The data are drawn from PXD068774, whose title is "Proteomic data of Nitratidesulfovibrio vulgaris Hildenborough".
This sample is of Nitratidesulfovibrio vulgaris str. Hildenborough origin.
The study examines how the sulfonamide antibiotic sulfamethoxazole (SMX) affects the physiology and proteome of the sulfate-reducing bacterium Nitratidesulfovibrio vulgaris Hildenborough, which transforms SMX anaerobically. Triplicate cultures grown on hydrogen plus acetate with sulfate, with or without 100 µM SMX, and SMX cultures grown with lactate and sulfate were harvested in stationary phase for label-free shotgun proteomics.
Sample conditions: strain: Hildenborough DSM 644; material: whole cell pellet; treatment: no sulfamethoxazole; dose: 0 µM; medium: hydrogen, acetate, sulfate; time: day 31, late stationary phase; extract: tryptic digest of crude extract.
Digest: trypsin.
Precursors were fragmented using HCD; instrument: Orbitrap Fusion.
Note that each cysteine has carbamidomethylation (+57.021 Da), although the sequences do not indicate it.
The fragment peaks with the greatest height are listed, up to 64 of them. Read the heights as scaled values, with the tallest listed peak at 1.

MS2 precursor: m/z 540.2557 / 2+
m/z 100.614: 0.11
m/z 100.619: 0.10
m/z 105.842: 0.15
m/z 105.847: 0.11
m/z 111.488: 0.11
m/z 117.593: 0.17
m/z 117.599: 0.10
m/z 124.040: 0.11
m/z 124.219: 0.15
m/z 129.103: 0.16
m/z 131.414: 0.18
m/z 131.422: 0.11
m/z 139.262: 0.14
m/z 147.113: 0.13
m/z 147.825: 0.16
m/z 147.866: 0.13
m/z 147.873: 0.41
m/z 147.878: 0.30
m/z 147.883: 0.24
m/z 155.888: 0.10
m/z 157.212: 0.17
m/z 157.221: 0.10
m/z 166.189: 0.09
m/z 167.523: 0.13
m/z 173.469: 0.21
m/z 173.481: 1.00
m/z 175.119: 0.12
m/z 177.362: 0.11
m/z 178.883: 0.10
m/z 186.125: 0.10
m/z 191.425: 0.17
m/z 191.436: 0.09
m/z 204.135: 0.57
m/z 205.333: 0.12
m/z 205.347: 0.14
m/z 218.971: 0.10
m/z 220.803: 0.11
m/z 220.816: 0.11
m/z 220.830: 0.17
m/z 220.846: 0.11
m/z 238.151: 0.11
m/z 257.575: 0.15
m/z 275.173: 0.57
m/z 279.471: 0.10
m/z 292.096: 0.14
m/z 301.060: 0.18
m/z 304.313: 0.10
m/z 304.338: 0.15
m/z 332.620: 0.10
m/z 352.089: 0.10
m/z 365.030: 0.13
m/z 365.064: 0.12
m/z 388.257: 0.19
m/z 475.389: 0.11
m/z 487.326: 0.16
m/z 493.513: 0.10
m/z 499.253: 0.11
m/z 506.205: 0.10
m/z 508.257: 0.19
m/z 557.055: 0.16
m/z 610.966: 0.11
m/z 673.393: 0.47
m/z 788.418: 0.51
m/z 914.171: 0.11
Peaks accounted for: y1 = 147.11, y2 = 204.14, y3 = 275.17, y4 = 388.26, y5 = 487.33, y7 = 673.39, y8 = 788.42, b3 = 292.10, y1-18 = 129.10, y2-18 = 186.13, prec-64^2 = 508.26
Possible identities:
* SGM(ox)DGEVLAGK, 99%
Molecular formula: C43H74N12O18S; Error: +0.3 ppm; Share of listed intensity explained: 28%; Bond coverage: 7 of 10; Precursor neutral mass: 1078.497 Da; Stretches of unproven order: S1-M3, G5-E6